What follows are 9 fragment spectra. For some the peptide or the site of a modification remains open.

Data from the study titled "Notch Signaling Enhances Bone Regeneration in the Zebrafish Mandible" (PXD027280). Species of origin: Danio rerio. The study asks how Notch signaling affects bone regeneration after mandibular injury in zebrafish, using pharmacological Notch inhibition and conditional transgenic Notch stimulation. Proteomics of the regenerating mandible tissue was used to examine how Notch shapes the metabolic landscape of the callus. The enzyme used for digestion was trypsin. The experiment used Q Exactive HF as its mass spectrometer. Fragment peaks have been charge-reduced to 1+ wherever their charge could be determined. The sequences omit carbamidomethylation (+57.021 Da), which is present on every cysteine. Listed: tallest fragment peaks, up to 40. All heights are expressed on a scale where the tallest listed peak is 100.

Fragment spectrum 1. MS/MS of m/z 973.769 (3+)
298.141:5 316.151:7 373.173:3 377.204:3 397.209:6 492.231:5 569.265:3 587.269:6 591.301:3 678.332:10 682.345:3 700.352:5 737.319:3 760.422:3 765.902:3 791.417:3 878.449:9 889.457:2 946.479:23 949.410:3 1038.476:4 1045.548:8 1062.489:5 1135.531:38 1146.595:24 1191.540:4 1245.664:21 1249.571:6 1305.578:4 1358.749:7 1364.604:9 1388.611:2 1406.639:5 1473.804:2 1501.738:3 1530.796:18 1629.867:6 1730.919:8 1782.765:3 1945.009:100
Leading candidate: KTPYSCPDLENTFDNPCSLSVDTEK with an M+2 precursor
Posterior probability: 0.99
Explained peaks:
298.141  int(VDT-H2O)
316.151  int(VDT)
377.204  y3
492.231  y4
587.269  b10-H2O^2+
591.301  y5
678.332  y6
791.417  y7
878.449  y8
949.410  b8
1038.476  y9
1062.489  b9
1135.531  y10
1191.540  b10
1249.571  y11
1305.578  b11
1364.604  y12
1388.611  b12-H2O
1406.639  b12
1782.765  b15

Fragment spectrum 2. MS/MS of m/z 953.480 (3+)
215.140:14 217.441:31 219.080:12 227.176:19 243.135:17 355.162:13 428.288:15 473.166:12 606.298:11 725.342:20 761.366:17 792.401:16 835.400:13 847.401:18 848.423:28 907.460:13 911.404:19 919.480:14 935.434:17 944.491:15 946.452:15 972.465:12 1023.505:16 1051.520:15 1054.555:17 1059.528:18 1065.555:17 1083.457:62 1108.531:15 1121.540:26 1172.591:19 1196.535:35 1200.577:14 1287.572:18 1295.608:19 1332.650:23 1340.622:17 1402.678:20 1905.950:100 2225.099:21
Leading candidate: LLFGDVGQM(+15.99)QLSLEAEGSTAESAATVSK with an M+3 precursor
Posterior probability: 0.60
Explained peaks:
227.176  b2
792.401  y8
946.452  parent-H2O^3+
1051.520  y11
1108.531  y12

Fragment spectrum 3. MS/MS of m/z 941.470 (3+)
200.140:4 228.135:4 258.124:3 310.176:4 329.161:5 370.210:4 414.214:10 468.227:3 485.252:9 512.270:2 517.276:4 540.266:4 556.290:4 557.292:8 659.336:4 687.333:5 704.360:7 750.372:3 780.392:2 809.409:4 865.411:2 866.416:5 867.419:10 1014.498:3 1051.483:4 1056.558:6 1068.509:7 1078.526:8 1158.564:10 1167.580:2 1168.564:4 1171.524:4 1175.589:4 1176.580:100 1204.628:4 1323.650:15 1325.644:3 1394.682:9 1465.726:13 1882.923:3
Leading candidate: EIEIQTDKVPEEELVQMTMVETTK with an M+2 precursor
Posterior probability: 0.60
Explained peaks:
809.409  y7
1051.483  y9-NH3
1056.558  b9
1068.509  y9
1167.580  y10
1168.564  y20^2+
1394.682  b12-NH3

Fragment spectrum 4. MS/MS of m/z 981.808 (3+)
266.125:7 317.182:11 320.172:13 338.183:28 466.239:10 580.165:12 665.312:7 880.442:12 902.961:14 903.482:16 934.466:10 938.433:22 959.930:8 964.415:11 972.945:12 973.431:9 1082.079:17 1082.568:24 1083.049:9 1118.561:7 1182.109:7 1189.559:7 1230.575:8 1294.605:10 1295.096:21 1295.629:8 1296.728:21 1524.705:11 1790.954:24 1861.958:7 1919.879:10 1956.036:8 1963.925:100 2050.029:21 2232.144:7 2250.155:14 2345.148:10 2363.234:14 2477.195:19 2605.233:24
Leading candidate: SLHQTIAEHTKGDYQRALLSLCNGDD with an M+1 precursor
Posterior probability: 0.90
Explained peaks:
320.172  b3-H2O
338.183  b3
466.239  b4
580.165  y5
880.442  b8
1082.079  b19^2+
1118.561  b10
1182.109  b21^2+
1230.575  y22-NH3^2+
1294.605  y23-NH3^2+
1295.096  y23-NH3^2+ isotope
1524.705  y13
2050.029  b18
2232.144  b20-H2O
2250.155  b20
2363.234  b21
2477.195  y22
2605.233  y23

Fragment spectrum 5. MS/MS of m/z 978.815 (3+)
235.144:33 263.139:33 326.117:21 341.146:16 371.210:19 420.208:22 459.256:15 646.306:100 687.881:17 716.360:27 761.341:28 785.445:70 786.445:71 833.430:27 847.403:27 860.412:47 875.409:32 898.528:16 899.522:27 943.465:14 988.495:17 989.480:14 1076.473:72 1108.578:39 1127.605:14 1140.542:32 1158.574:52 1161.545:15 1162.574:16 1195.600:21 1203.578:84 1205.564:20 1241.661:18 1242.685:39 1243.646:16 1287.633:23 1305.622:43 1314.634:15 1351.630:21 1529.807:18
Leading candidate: ALWLSENQSQPLLTFQTDVDPESGEK with an M+2 precursor
Posterior probability: 0.55
Explained peaks:
371.210  b3
420.208  y4
646.306  y6
761.341  y7
860.412  y8
943.465  y17-H2O^2+
1076.473  y10
1140.542  b10-NH3

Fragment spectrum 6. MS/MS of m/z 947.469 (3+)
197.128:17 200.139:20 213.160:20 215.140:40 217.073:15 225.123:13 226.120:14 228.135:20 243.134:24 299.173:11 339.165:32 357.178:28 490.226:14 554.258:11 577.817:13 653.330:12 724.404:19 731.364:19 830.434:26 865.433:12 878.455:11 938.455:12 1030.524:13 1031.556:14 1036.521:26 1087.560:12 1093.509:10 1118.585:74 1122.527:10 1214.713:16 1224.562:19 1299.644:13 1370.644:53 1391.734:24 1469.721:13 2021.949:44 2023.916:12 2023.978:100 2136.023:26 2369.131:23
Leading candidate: EINISFLPQEAQVFTCENPEAFKK with an M+1 precursor
Posterior probability: 0.45
Also possible: EINISFLPQ(+0.98)EAQVFTCENPEAFKK (0.25); EINISFLPQEAQ(+0.98)VFTCENPEAFKK (0.15)
Explained peaks, taking the likeliest candidate:
215.140  a2
225.123  b2-H2O
243.134  b2
299.173  int(AQV)
339.165  b3-H2O
357.178  b3
554.258  int(PQEAQ)
653.330  int(PQEAQV)
1122.527  y9
1370.644  y11
1469.721  y12
2136.023  y18

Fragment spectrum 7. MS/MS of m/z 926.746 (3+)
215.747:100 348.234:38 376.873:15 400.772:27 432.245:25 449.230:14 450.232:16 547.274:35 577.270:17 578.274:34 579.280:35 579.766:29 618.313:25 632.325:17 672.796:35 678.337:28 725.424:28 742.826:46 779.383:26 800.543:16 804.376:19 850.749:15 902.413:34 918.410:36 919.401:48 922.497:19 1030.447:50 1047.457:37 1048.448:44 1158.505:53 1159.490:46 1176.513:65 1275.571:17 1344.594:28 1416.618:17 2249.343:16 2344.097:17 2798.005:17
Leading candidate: FPDREEQQQADASVQENGEAN(+0.98)GEVK with an M+2 precursor
Posterior probability: 0.90
Explained peaks:
432.245  y4
547.274  y5
579.766  b9^2+
618.313  y6
672.796  b11^2+
742.826  b13-H2O^2+
804.376  y8
902.413  b7
918.410  y9
1030.447  b8
1047.457  y10
1158.505  b9
1344.594  b11

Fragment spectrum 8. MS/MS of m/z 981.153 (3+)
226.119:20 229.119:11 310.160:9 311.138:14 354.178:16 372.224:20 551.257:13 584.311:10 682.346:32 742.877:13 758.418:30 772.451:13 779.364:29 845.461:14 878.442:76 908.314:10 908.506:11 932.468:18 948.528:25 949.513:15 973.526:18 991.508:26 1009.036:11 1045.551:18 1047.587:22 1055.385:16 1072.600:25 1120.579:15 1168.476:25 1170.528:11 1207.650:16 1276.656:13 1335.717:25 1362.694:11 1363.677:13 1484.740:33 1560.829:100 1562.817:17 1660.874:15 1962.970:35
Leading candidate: CFQNADGDFLIVPQQGEILITTEFGK with an M+1 precursor
Posterior probability: 0.90
Explained peaks:
354.178  int(PQQ)
682.346  y6
908.314  b8
908.506  y8
1055.385  b9
1168.476  b10
1207.650  y11
1335.717  y12
1560.829  y14

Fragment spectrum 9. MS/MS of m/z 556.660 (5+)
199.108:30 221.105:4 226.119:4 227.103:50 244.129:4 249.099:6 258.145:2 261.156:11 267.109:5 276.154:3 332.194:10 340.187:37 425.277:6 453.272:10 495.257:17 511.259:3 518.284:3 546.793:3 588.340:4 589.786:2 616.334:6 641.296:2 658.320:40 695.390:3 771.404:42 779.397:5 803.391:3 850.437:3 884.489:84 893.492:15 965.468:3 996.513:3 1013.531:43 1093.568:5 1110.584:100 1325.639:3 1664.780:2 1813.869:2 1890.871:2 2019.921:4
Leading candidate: EPILEEAELDFRPLEEN(+0.98)DEYAEK
Posterior probability: 0.45
Also possible: EPILEEAELDFRPLEENDEYAEK with an M+1 precursor (0.15)
Explained peaks, taking the likeliest candidate:
199.108  a2
227.103  b2
258.145  y2-H2O
276.154  y2
340.187  b3
425.277  a4
453.272  b4